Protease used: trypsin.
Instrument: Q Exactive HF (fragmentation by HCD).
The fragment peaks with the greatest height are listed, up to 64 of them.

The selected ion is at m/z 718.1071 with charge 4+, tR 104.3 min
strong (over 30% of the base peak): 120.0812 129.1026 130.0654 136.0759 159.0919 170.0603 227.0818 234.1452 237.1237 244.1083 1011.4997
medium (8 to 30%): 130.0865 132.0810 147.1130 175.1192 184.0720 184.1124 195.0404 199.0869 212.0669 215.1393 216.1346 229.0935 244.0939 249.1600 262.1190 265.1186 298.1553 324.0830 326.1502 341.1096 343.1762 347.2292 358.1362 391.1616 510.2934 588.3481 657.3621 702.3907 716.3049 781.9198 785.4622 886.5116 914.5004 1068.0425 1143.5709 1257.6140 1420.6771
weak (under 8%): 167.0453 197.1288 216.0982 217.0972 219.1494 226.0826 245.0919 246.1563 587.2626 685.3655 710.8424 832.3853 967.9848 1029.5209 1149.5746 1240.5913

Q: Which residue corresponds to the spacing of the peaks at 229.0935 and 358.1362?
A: Gap 129.0427: glutamate (E), residue mass 129.0426.

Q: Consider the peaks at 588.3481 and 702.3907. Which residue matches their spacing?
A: The interval measures 114.0426 and matches asparagine (N), residue mass 114.0429.

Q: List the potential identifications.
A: NNEITYLSEQDLRDYEALNGLKDR [99%]

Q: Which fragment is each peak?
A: 136.0759 -> imm Y; 175.1192 -> y1; 212.0669 -> b2-NH3; 229.0935 -> b2; 341.1096 -> b3-NH3; 358.1362 -> b3; 588.3481 -> y5; 685.3655 -> y6-NH3; 702.3907 -> y6; 781.9198 -> y13²⁺; 886.5116 -> y8; 967.9848 -> y16²⁺; 1011.4997 -> y17²⁺; 1068.0425 -> y18²⁺; 1149.5746 -> y19²⁺
Another precursor seems to contribute: WGVFNEYNNDEKFYLSK (3+), giving 147.1130 -> y1; 234.1452 -> y2; 244.1083 -> b2; 343.1762 -> b3; 347.2292 -> y3; 510.2934 -> y4; 657.3621 -> y5; 785.4622 -> y6; 914.5004 -> y7; 1029.5209 -> y8; 1143.5709 -> y9; 1257.6140 -> y10; 1420.6771 -> y11